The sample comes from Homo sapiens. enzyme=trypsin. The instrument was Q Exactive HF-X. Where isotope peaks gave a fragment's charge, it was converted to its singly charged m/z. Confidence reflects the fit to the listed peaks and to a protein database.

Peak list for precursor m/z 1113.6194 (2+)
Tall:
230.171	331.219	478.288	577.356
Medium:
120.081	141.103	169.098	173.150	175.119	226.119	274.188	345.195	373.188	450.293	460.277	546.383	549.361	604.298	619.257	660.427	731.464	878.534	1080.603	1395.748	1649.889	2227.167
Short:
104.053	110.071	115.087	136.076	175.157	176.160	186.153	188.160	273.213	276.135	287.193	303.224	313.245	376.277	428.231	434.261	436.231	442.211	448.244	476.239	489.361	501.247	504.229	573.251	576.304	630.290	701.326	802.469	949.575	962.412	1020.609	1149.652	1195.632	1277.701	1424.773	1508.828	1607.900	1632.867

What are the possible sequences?
[TMT6plex]-TFVPQFQEAAFANGK[TMT6plex]L (very high)

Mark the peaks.
F immonium: 120.081
PQ internal: 226.119
whole tag: 230.171
QF internal: 276.135
a(1): 303.224
b(1): 331.219
PQF internal: 373.188
a(2): 450.293
b(2)-18: 460.277
b(2): 478.288
y(2): 489.361
PQFQ internal: 501.247
y(3): 546.383
a(3): 549.361
b(3): 577.356
PQFQE internal: 630.290
y(4): 660.427
PQFQEA internal: 701.326
y(5): 731.464
b(5): 802.469
y(6): 878.534
y(7): 949.575
y(8): 1020.609
y(9): 1149.652
y(10): 1277.701
y(11): 1424.773
y(13)-17: 1632.867
y(13): 1649.889

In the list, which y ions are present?
y2, y3, y4, y5, y6, y7, y8, y9, y10, y11 and y13.

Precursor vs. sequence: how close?
A theoretical m/z of 1113.6198 puts the error at -0.4 ppm.

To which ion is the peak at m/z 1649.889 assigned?
Assignment for m/z 1649.889: y(13), i.e. the last 13 residues (PQFQEAAFANGKL), charge 1+.

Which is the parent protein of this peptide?
BRISC and BRCA1-A complex member 2 (BABAM2, Q9NXR7), residues 368 to 383.